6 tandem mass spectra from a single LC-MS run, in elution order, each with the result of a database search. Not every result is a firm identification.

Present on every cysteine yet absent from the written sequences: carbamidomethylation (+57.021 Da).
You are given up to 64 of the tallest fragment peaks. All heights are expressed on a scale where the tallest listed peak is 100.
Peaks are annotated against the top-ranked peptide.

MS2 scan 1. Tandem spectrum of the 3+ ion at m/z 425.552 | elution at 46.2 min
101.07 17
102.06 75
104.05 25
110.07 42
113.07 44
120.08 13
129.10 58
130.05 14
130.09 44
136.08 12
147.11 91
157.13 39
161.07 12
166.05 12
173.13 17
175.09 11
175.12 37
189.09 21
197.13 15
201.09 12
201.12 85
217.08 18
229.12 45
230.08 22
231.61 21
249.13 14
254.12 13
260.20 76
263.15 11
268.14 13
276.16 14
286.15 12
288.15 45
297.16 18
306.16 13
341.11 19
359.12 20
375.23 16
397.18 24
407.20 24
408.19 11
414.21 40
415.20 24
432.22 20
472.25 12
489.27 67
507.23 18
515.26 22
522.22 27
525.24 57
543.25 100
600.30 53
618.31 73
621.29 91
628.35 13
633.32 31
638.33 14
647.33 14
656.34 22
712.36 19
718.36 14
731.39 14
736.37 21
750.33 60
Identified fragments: {"147.11": "y1 +K", "260.20": "y2 +L", "375.23": "y3 +D", "489.27": "y4 +N", "618.31": "y5 +E", "731.39": "y6 +L", "286.15": "b2 +ER", "415.20": "b3 +E", "543.25": "b4 +Q", "656.34": "b5 +L", "129.10": "y1-H2O", "130.09": "y1-NH3", "600.30": "y5-H2O", "268.14": "b2-H2O", "397.18": "b3-H2O", "525.24": "b4-H2O", "638.33": "b5-H2O", "102.06": "a1", "515.26": "a4", "628.35": "a5", "341.11": "int(END-H2O)", "359.12": "int(END)", "414.21": "int(REQ)", "101.07": "Q immonium"}
Interpretation: EREQLENDLK with an M+1 precursor
ID confidence: high, 99%
Theoretical neutral mass: 1272.6310 Da
Share of listed intensity explained: 49%
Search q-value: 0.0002
Protein match: Programmed cell death 6-interacting protein (PDCD6IP, Q5ZJ70)
Measured neutral mass: 1273.634 Da (M+1 peak)

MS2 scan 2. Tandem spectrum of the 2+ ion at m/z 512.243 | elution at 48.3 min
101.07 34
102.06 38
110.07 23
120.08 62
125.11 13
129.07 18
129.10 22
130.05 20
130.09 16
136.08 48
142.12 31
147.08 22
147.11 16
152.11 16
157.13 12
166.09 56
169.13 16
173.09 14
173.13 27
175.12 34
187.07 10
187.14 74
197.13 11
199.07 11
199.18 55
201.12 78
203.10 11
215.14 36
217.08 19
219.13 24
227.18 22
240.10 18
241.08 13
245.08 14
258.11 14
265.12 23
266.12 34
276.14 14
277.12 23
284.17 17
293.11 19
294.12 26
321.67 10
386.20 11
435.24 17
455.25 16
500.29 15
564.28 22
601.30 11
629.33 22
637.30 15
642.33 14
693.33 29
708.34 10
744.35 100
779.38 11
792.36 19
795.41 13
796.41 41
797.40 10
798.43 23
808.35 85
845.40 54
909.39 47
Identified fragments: {"175.12": "y1 +R", "435.24": "y3 +LM[Oxidation]", "564.28": "y4 +E", "693.33": "y5 +E", "808.35": "y6 +D", "215.14": "b2 +LT", "500.29": "y4-CH4SO", "629.33": "y5-CH4SO", "744.35": "y6-CH4SO", "845.40": "y7-CH4SO", "197.13": "b2-H2O", "187.14": "a2", "102.06": "E immonium"}
Interpretation: LTDEELM[Oxidation]R with an M+1 precursor
ID confidence: fairly high, 90%
Theoretical neutral mass: 1021.4750 Da
Share of listed intensity explained: 32%
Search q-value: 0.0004
Protein match: G-patch domain containing 4/pseudo (GPATCH4, A0A8V1AC52)
Measured neutral mass: 1022.471 Da (M+1 peak)

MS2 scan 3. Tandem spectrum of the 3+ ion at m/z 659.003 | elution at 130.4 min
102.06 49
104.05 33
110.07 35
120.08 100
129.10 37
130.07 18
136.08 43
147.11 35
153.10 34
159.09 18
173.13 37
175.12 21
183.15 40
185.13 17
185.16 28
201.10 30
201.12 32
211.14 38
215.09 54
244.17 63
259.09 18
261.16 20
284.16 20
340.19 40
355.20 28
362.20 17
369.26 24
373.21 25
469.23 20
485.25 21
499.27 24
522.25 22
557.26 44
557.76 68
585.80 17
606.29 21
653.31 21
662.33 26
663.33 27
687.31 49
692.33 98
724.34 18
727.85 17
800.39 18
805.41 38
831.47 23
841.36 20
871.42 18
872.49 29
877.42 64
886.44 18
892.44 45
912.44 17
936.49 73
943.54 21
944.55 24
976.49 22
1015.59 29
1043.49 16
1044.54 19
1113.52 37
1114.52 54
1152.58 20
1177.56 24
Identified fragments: {"147.11": "y1 +K", "244.17": "y2 +P", "373.21": "y3 +E", "692.33": "y6 +GFD", "805.41": "y7 +L", "892.44": "y8 +S", "369.26": "b3 +VLR", "936.49": "b10", "585.80": "b12 2+ +FS", "129.10": "y1-H2O", "355.20": "y3-H2O", "1152.58": "b12-H2O", "662.33": "b14-NH3 2+", "185.16": "a2", "102.06": "E immonium", "120.08": "F immonium"}
Interpretation: VLRPPGGGSN[Deamidated]FSLGFDEPK
ID confidence: fairly high, 85%
Theoretical neutral mass: 1973.9847 Da
Share of listed intensity explained: 34%
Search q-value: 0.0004
Measured neutral mass: 1973.987 Da

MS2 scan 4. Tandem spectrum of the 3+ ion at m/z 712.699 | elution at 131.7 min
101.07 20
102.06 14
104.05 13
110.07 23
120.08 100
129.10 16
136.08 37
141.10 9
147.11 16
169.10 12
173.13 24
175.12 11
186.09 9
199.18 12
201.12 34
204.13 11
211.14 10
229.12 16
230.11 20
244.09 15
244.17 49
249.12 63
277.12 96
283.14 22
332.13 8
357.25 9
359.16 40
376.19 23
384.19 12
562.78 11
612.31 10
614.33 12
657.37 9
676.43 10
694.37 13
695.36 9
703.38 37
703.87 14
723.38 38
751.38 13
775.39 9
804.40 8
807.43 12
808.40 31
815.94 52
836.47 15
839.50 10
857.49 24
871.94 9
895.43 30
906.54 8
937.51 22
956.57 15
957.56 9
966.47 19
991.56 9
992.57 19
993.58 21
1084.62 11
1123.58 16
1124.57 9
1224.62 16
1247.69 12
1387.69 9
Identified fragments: {"147.11": "y1 +K", "244.17": "y2 +P", "357.25": "y3 +L", "657.37": "y5 +YH", "857.49": "y7 +TV", "956.57": "y8 +V", "1084.62": "y9 +Q", "1247.69": "y10 +Y", "815.94": "y14 2+", "277.12": "b2 +FE", "376.19": "b3 +V", "129.10": "y1-H2O", "807.43": "y14-NH3 2+", "871.94": "y15-NH3 2+", "249.12": "a2", "173.13": "int(VT-CO)", "201.12": "int(VT)", "211.14": "int(LP)", "229.12": "int(EV)", "230.11": "int(QT)", "283.14": "int(PGQ)", "384.19": "int(PGQT)", "101.07": "Q immonium", "102.06": "E immonium", "110.07": "H immonium", "120.08": "F immonium", "136.08": "Y immonium"}
Interpretation: FEVEPGQTYQVTVYHLPK with an M+1 precursor
ID confidence: high, 99%
Theoretical neutral mass: 2134.0735 Da
Share of listed intensity explained: 57%
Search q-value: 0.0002
Measured neutral mass: 2135.075 Da (M+1 peak)

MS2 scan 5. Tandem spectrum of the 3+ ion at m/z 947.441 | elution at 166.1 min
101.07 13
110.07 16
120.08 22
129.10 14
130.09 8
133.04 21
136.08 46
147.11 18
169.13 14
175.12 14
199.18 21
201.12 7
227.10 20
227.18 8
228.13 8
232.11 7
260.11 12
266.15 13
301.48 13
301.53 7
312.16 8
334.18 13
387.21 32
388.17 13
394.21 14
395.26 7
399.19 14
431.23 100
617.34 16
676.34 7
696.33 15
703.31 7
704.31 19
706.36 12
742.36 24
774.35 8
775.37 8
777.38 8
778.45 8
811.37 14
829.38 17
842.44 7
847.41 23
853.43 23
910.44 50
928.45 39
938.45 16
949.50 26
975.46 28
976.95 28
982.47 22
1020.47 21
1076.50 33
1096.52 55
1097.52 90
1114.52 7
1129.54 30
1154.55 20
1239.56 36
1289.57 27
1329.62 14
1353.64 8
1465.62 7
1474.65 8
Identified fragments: {"147.11": "y1 +K", "617.34": "y5", "975.46": "y9", "1076.50": "y10 +T", "1239.56": "y11 +Y", "976.95": "y18 2+", "1020.47": "y19 2+ +S", "227.18": "b2 +LL", "387.21": "b3 +C", "129.10": "y1-H2O", "130.09": "y1-NH3", "829.38": "y7-H2O", "199.18": "a2", "312.16": "int(PVD)", "334.18": "int(FSV)", "399.19": "int(SPVD)", "110.07": "H immonium", "120.08": "F immonium", "133.04": "C(cam) immonium", "136.08": "Y immonium"}
Interpretation: LLCVQ[Deamidated]WSPVDSDSIYTGADDFSVHK
ID confidence: medium, 75%
Not ruled out: LLCVQWSPVDSDSIYTGADDFSVHK with an M+1 precursor [very low, 15%]
A deamidated peptide is hard to tell from a heavier isotope of the unmodified one.
Protein match: Gem nuclear organelle associated protein 5 (GEMIN5, A0A8V0YL91)
Measured neutral mass: 2839.301 Da

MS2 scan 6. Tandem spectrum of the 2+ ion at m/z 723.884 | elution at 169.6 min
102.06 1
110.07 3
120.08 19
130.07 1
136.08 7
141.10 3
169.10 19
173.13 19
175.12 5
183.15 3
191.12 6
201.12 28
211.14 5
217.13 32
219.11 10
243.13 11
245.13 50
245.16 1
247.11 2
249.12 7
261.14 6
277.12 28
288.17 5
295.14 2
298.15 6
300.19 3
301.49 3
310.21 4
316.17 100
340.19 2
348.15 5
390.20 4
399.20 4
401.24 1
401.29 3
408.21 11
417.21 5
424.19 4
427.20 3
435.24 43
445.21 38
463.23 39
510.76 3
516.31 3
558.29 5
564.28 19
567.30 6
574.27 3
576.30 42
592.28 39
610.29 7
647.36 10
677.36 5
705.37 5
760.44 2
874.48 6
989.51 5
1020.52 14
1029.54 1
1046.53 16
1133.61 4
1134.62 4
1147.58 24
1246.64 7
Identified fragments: {"175.12": "y1 +R", "401.29": "y3 +II", "516.31": "y4 +D", "647.36": "y5 +M", "760.44": "y6 +I", "874.48": "y7 +N", "989.51": "y8 +D", "1046.53": "y9 +G", "1147.58": "y10 +T", "1246.64": "y11 +V", "201.12": "b2 +SL", "300.19": "b3 +V", "401.24": "b4 +T", "173.13": "a2"}
Interpretation: SLVTGDNIMDIIR
ID confidence: high, 99%
Theoretical neutral mass: 1445.7548 Da
Share of listed intensity explained: 17%
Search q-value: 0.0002
Protein match: RNA helicase (DDX59, A0A8V0YLH0)
Measured neutral mass: 1445.753 Da

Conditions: The sample: organism: Gallus gallus; fraction: high-pH fraction 7. Enzyme: trypsin. Spectra were recorded on Q Exactive using HCD fragmentation.